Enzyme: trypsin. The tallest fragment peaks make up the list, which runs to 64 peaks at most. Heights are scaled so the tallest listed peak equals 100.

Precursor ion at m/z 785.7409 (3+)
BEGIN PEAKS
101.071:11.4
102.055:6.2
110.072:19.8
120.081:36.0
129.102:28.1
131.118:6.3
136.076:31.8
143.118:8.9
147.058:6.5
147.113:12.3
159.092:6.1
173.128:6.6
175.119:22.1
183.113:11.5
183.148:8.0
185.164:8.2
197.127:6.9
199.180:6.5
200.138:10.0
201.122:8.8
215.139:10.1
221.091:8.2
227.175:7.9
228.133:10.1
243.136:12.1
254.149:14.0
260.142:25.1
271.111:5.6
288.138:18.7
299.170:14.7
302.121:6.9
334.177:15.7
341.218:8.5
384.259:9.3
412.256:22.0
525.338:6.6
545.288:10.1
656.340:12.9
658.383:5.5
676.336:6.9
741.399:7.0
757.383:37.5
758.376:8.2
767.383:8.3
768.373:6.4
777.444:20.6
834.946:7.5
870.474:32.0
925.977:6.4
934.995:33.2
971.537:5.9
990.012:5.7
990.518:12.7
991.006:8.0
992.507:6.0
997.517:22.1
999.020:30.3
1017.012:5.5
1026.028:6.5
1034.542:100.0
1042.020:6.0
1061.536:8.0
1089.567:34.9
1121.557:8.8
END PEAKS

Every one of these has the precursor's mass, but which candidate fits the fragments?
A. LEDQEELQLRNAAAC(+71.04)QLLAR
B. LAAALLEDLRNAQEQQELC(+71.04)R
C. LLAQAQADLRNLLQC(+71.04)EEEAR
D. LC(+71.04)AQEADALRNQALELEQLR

LC(+71.04)AQEADALRNQALELEQLR, option D. Tally of matched b and y ions: 3 for A, 2 for B, 4 for C and 11 for D.

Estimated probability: 90%
Ions assigned: y18 2+ (1034.542), y16 2+ (934.995), y15 2+ (870.474), y17 2+ (999.020), a2 (260.142), y1 (175.119), y13 2+ (777.444), b2 (288.138), y17-NH3 2+ (990.518), immonium Q (101.071), y19 2+ (1121.557), y14 2+ (834.946), y18-NH3 2+ (1026.028), y16-H2O 2+ (925.977), immonium E (102.055), y8 (971.537), y17-H2O 2+ (990.012), y5 (658.383)